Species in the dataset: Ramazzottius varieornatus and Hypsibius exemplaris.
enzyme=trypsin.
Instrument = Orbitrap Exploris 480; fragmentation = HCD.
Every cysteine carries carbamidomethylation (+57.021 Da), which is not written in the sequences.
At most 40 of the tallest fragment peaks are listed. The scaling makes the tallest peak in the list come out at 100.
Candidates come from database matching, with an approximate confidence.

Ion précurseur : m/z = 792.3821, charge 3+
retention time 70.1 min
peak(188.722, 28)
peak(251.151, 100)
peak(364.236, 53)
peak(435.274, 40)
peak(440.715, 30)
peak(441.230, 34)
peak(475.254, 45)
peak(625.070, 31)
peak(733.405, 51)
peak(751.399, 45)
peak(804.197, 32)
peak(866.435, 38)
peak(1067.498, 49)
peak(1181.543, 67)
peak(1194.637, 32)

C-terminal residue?
Lysine, i.e. K.

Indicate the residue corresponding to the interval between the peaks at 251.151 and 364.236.
A residue mass of 113.084, that of leucine or isoleucine (L/I), matches the observed gap of 113.085.

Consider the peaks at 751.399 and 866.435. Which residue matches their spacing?
The two peaks differ by 115.036; this matches aspartate (D), residue mass 115.027.

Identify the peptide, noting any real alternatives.
1) LHIAPSNM[Oxidation]SNLNSNDYLNDVK (0.99)

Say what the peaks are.
- 251.151: b2
- 364.236: b3
- 435.274: b4
- 440.715: b8++
- 475.254: y4
- 733.405: b7
- 751.399: y6
- 866.435: y7
- 1067.498: y9
- 1181.543: y10

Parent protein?
histone deacetylase (BV898_13800, A0A1W0W9T9, Hypsibius exemplaris), residues 352 to 372.

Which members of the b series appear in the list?
b2, b3, b4, b7 and b8.

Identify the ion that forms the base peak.
m/z 251.151 is assigned as b2, that is, the first 2 residues (LH), charge 1+.

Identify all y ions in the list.
y4, y6, y7, y9 and y10.